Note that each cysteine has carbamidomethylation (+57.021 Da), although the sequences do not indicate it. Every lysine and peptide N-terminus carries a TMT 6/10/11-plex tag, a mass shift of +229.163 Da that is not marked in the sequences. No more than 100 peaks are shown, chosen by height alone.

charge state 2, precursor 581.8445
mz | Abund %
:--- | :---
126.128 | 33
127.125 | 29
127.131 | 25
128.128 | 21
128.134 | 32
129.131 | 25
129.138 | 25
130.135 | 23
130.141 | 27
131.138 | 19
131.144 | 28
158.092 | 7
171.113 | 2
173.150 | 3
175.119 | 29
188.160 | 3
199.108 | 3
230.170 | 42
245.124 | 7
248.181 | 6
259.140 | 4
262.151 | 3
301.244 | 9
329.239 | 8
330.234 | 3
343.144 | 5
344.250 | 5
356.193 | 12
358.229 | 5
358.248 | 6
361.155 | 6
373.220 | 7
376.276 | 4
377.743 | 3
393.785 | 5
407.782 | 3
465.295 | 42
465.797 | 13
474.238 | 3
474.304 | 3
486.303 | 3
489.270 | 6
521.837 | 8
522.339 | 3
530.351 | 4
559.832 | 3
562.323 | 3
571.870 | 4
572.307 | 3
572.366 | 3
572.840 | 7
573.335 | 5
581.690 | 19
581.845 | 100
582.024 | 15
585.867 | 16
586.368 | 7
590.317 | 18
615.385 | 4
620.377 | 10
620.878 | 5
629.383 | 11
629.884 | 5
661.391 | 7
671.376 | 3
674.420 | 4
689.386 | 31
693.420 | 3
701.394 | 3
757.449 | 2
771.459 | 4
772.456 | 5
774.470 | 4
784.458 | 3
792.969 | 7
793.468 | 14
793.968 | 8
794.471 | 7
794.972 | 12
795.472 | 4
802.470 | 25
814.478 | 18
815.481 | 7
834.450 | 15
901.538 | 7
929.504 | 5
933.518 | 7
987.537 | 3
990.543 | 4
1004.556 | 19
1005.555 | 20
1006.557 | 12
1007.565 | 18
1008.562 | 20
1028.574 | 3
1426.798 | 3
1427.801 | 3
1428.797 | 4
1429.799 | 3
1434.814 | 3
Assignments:
581.845	prec^2+
230.170	whole tag
126.128	reporter ion
128.134	reporter ion
689.386	b4
127.125	reporter ion
175.119	y1
131.144	reporter ion
130.141	reporter ion
129.131	reporter ion
127.131	reporter ion
129.138	reporter ion
802.470	b5
130.135	reporter ion
128.128	reporter ion
131.138	reporter ion
590.317	b3
834.450	y7
301.244	a1
329.239	b1
661.391	a4
158.092	y1-NH3
572.840	prec-H2O^2+
901.538	b6
245.124	y2-NH3
489.270	b2
361.155	int. CTV
343.144	int. CTV-H2O
774.470	a5
674.420	y6
474.238	int. CTVL
262.151	y2
562.323	a3
572.307	b3-H2O
474.304	y4
671.376	b4-H2O
784.458	b5-H2O
Best hit: VCTVLVSR
Reliability: firm, 99%
Mods: only the fixed ones
Elemental formula: C47[13C]4H92N13[15N]O14S
Monoisotopic mass: 1161.6743 Da
Protein: Neurotensin receptor type 2 (Ntsr2, Q63384)
Protein positions: 193-200
Order not shown by the fragments: none
Likely interfering peptide: QKVDLQSLPTR, 3+, precursor 581.69. Ions: y3 373.220, y4 486.303, y5 573.335, y6 701.394, y7 814.478, y8 929.504, y9 1028.574

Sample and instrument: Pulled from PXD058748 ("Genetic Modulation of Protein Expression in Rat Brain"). Species sampled: Rattus norvegicus. The sample: material: whole brain. Cleaved with trypsin. The mass spectrometer used was Orbitrap Fusion, with HCD as the fragmentation method.